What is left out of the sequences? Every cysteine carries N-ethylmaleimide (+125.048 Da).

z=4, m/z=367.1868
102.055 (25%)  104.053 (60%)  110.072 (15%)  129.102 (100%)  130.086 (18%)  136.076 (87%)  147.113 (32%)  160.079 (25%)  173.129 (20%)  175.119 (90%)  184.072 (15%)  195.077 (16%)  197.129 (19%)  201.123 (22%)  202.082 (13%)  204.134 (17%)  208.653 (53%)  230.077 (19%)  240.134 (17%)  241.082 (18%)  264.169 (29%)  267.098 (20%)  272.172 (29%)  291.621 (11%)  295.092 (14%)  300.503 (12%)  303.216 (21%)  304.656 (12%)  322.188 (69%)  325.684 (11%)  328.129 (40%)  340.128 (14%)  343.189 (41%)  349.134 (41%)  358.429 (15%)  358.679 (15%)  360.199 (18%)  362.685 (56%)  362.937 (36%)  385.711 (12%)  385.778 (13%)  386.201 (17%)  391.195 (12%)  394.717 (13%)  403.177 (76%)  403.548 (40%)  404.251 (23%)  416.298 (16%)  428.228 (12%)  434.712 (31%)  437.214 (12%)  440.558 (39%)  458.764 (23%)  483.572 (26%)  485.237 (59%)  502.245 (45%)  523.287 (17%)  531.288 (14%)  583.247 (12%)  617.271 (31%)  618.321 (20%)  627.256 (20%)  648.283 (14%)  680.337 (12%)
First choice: QEYEKQDELKR
Probability: 0.99
Elemental formula: C62H100N18O23; Monoisotopic mass: 1464.7209 Da; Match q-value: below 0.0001; Organism: Drosophila melanogaster; Residues whose order the peaks leave open: Q1-E2, Q6-E8
Matched peaks:
immonium E 102.055
immonium Y 136.076
y(1) 175.119
y(3)++ 208.653
b(2)-NH3 241.082
y(4)-H2O++ 264.169
y(2) 303.216
parent-H2O++++ 362.685
parent-H2O++++ 13C 362.937
y(6)-H2O++ 385.711
y(6)-NH3++ 386.201
y(6)++ 394.717
y(9)+++ 403.548
y(3) 416.298
y(7)++ 458.764
y(8)++ 523.287

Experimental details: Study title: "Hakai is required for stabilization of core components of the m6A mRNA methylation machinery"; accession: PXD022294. Sample source (organism): Drosophila melanogaster. Sample details: strain: S2R+; material: cells; genotype: control knockdown (lacZ dsRNA). Digested with trypsin. The fragmentation method was HCD, and the measurements were made on Q Exactive Plus.